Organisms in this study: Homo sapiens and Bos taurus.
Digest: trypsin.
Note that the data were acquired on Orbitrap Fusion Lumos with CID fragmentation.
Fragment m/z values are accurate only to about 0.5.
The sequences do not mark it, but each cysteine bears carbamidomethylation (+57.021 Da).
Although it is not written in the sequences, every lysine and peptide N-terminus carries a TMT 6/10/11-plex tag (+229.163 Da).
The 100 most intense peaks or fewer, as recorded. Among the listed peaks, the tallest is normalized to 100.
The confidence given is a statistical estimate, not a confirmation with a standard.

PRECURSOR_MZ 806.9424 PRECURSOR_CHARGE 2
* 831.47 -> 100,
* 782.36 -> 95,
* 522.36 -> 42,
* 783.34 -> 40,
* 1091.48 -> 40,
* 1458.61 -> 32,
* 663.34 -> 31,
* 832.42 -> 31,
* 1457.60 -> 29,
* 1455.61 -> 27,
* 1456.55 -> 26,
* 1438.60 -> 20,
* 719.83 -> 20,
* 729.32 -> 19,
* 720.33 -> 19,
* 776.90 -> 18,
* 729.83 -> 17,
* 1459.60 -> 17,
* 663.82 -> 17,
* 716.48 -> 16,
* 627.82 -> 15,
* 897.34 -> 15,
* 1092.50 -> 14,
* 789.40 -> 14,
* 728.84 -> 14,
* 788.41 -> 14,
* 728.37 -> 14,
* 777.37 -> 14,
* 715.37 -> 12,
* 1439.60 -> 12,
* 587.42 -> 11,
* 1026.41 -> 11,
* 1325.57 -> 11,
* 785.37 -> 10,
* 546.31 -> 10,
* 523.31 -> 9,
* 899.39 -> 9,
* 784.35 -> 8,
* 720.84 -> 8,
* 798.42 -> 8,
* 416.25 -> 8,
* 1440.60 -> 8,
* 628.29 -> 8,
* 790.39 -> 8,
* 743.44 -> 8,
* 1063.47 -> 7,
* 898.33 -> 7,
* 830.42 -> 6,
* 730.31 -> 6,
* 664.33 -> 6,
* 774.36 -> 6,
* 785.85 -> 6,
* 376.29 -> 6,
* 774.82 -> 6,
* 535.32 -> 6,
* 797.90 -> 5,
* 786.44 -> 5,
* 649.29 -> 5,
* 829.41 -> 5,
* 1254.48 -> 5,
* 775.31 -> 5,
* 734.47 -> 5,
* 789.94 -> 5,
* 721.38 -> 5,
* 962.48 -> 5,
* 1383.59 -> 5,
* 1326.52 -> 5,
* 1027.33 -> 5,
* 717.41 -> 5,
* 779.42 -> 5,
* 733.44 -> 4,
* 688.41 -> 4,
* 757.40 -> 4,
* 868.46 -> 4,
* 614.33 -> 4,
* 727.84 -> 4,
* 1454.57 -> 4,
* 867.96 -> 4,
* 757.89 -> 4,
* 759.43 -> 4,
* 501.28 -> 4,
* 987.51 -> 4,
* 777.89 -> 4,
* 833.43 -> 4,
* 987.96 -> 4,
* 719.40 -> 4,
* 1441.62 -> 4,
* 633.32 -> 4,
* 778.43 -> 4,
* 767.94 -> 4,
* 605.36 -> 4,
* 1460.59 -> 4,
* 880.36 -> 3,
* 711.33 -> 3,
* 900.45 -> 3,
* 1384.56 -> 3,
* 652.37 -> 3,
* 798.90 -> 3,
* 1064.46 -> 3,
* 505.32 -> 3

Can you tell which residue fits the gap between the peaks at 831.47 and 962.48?
The match is methionine (M): gap 131.01, residue mass 131.04.

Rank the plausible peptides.
KEDMEYALR
How sure: 0.99
Close rivals: none found

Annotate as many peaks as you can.
y4	522.36
y6	782.36
y7	897.34
y8	1026.41
b1	587.42
b2	716.48
b3	831.47
b4	962.48
b5	1091.48
b5++	546.31
b6	1254.48
b6++	627.82
b7	1325.57
b7++	663.34
b8	1438.60
b8++	719.83
y5-H2O	633.32
y7-NH3	880.36
a2	688.41
y4 isotope	523.31
b2 isotope	717.41
y6 isotope	783.34
b3 isotope	832.42
y7 isotope	898.33
y8 isotope	1027.33
b5 isotope	1092.50
b7 isotope	1326.52
b8 isotope	1439.60

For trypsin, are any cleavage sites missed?
Missed after K1; count 1.

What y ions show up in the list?
y4, y6, y7 and y8.

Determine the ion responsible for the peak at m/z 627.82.
The annotation at m/z 627.82 is b6++, which stands for the first 6 residues (KEDMEY), charge 2+.